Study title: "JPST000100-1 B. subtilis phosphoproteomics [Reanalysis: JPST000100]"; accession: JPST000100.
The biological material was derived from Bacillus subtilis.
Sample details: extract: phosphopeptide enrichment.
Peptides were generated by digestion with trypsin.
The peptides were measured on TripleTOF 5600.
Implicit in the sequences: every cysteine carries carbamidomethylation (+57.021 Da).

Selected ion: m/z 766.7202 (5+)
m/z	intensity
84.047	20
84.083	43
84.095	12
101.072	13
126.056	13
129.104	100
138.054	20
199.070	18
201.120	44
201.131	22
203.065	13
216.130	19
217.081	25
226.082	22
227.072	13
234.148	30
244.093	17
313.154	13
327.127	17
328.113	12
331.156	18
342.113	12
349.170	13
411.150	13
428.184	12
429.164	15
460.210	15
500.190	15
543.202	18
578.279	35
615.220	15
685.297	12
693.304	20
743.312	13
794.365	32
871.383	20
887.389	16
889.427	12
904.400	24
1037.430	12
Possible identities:
- DIKDDSSKPSGEEDQKSDENEDENTDQTDTQDSK (0.30)
- DLKDDSSKPSGEEDQKSDENEDENTDQTDTQDSK (0.30)
Assigned peaks (best match): y2 at 234.15, y3 at 349.17, y5 at 578.28, y6 at 693.30, y7 at 794.37, y9 at 1037.43, b8 at 889.43, y1-H2O at 129.10, y3-H2O at 331.16, y4-NH3 at 460.21, y8-H2O at 904.40, b7-H2O at 743.31, b16-H2O 2+ at 871.38, a2 at 201.12, imm Q at 101.07